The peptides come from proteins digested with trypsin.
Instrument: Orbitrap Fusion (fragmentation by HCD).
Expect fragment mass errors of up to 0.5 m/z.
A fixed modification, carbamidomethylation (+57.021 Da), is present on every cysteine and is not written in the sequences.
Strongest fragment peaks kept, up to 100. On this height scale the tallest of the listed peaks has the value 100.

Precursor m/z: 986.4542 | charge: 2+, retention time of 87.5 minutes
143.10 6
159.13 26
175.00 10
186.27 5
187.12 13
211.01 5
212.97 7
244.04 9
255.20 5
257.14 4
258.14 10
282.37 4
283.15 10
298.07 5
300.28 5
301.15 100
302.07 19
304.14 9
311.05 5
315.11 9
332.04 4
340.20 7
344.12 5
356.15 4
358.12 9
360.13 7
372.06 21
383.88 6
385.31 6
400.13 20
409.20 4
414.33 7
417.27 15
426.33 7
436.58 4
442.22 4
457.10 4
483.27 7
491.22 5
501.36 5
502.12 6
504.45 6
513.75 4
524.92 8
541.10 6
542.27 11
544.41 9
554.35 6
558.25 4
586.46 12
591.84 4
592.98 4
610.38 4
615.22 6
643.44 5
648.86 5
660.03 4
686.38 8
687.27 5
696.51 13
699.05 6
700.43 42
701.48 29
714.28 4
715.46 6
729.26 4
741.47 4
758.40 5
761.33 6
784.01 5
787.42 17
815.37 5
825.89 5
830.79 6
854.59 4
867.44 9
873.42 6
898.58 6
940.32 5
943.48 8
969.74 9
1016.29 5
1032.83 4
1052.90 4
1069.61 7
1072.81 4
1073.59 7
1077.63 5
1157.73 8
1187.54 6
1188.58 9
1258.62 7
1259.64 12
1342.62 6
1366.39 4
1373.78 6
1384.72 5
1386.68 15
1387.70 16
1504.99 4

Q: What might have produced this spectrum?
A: GGWVWGAADEQDPWLER
Assignment confidence: 99%

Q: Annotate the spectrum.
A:
y1 +R: 175.00
y2 +E: 304.14
y3 +L: 417.27
y5 +PW: 700.43
y6 +D: 815.37
y7 +Q: 943.48
y9 +DE: 1187.54
y10 +A: 1258.62
y12 +GA: 1386.68
b3 +GGW: 301.15
b4 +V: 400.13
b6 +WG: 643.44
b7 +A: 714.28
b3-H2O: 283.15
a5: 558.25
a7: 686.38
b5 or y4-NH3: 586.46
imm(W): 159.13
y12 isotope: 1387.70

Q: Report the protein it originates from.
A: Putative lipase/esterase (TK0001_2585, A0A1P8QSG2), residues 94 to 110 (other genes whose proteins hold it: 1).